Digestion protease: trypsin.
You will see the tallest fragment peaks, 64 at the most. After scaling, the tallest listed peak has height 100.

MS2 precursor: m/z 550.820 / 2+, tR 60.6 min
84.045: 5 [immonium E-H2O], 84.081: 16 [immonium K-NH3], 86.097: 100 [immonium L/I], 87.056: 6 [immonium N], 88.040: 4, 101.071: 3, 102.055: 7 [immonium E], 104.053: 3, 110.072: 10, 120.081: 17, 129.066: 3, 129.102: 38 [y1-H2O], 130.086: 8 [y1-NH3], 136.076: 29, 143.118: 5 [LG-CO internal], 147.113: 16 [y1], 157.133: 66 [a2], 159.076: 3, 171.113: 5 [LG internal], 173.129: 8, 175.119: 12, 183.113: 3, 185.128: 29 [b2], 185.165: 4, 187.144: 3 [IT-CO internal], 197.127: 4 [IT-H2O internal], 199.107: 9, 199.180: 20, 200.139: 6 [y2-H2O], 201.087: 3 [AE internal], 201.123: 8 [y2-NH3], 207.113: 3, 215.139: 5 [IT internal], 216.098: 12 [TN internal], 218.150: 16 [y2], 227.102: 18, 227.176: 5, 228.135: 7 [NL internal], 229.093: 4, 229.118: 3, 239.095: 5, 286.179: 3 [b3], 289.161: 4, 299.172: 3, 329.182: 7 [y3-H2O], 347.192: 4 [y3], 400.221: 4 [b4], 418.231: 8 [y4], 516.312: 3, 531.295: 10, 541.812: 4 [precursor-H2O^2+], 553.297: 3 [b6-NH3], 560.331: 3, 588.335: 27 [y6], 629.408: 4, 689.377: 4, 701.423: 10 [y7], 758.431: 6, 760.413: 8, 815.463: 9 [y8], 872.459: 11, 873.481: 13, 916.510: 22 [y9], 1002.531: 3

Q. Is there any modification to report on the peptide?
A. No, there is none to report.

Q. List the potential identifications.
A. AITNLGLAEAK (0.99)